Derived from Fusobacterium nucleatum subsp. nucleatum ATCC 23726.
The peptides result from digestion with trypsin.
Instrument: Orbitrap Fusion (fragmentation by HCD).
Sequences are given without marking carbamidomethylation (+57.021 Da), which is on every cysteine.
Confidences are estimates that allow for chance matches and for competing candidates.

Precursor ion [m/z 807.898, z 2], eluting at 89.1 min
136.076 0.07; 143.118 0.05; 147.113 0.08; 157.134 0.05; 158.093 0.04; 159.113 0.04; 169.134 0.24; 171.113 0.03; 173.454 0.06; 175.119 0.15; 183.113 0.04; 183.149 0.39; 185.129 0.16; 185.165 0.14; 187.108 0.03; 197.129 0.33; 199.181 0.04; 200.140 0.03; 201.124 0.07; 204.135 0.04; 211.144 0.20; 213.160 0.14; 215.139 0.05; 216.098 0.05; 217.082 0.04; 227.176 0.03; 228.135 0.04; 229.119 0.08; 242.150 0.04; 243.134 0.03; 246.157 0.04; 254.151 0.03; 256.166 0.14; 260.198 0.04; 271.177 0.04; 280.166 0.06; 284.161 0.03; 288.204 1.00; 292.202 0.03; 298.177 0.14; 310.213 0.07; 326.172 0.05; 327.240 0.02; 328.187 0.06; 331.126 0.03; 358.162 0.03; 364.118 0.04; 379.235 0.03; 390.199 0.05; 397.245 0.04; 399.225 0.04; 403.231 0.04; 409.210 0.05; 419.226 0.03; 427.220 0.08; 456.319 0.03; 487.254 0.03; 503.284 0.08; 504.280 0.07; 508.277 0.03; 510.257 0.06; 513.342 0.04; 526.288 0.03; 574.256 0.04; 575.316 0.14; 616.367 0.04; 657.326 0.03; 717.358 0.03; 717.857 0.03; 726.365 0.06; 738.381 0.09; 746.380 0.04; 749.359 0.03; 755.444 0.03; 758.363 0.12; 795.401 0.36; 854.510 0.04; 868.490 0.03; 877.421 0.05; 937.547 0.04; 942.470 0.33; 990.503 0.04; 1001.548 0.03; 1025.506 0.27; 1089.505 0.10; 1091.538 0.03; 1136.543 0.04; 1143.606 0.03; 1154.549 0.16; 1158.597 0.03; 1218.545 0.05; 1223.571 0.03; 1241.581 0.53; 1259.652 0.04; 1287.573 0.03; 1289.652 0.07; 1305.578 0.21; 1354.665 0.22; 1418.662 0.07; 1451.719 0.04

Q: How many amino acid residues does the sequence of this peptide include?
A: The peptide is 14 residues long.

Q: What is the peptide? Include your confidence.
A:
* VPLSEM(ox)FGYATDLR | 0.99

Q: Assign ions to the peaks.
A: 288.20 y2, 1241.58 y11-CH4SO, 183.15 internal PL-CO, 795.40 y7, 942.47 y8, 197.13 b2, 1025.51 y9-CH4SO, 169.13 a2, 1354.67 y12-CH4SO, 1305.58 y11, 211.14 internal PL, 1154.55 y10-CH4SO, 175.12 y1, 298.18 internal PLS, 575.32 y5, 758.36 y13(2+), 1089.51 y9, 738.38 y6, 427.22 internal PLSE, 229.12 internal DL, 201.12 internal LS, 310.21 b3, 1418.66 y12, 136.08 imm Y, 504.28 y4, 726.37 y13-CH4SO(2+), 280.17 internal PLS-H2O, 1218.55 y10, 877.42 b8, 217.08 internal SE, 397.25 b4, 403.23 y3, 271.18 y2-NH3, 1451.72 y13-CH4SO, 574.26 internal PLSEM(ox), 158.09 y1-NH3, 364.12 internal SEM(ox), 183.11 internal LS-H2O, 379.24 b4-H2O, 508.28 b5-H2O, 487.25 y4-NH3, 526.29 b5, 292.20 b3-H2O, 1287.57 y11-H2O, 749.36 y13-H2O(2+)

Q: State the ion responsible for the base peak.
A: m/z 288.204 is assigned as y2, that is, the last 2 residues (LR), charge 1+.

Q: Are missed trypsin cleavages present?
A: There are none.

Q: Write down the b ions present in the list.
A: b2, b3, b4, b5 and b8.

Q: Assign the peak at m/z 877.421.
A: The annotation at m/z 877.421 is b8, which stands for the first 8 residues (VPLSEMFG), charge 1+.